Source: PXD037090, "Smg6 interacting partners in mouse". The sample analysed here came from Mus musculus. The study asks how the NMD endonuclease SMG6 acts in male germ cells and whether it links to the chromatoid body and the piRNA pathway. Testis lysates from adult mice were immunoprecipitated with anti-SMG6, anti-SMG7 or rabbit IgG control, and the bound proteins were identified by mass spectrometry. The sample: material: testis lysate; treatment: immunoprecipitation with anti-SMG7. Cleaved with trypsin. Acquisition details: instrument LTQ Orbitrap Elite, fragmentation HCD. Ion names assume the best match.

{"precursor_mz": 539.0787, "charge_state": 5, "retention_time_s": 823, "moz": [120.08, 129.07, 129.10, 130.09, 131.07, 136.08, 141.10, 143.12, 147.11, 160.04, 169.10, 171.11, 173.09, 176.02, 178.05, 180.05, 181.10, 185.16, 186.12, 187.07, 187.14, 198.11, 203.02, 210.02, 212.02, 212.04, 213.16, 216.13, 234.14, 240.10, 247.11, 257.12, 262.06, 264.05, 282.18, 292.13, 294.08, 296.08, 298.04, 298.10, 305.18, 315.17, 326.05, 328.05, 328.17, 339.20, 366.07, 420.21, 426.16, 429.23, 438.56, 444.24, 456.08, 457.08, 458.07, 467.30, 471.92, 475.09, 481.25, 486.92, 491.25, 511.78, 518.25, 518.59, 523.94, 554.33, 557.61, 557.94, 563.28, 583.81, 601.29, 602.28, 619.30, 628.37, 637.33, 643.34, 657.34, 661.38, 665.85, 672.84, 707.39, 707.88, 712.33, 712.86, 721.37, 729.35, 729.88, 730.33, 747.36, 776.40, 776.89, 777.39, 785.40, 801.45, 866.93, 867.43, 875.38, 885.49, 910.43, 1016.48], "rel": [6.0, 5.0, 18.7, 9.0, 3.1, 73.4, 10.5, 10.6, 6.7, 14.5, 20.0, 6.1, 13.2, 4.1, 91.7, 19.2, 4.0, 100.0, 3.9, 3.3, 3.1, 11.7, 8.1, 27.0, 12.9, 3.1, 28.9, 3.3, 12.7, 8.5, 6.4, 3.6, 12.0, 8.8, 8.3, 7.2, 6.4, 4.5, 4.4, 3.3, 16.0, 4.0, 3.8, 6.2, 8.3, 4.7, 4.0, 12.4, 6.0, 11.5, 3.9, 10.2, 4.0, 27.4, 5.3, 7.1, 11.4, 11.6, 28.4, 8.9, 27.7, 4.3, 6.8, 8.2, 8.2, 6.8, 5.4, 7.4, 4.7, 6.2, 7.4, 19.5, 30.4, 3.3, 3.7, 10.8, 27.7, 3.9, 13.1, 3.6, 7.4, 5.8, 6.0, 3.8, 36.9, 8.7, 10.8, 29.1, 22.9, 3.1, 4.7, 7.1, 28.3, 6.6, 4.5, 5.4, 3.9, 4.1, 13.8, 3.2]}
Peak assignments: y1 +K (147.11); y2 +S (234.14); y3 +A (305.18); y4 +D (420.21); y5 +A (491.25); y6 +Q (619.30); y7 +Q (747.36); y8 +Y (910.43); b2 +VI (213.16); y1-H2O (129.10); y1-NH3 (130.09); y2-H2O (216.13); y6-H2O (601.29); y6-NH3 (602.28); y7-NH3 (730.33); a2 (185.16); internal IPA (282.18); internal SGF (292.13); internal PALG (339.20); internal PALGK (467.30); internal PALGKS (554.33); Imm-F (120.08); Imm-Y (136.08)
Best candidate: VIPALGKSPPHHSGFQQYQQADASK [very likely]
PTMs: none | Intensity explained: 38% | Bonds covered: 9 of 24 | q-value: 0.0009 | Protein: Nonsense-mediated mRNA decay factor SMG7 (Smg7, Q5RJH6) | Location: 725-749 | Species: Mus musculus | Measured neutral mass: 2690.357 Da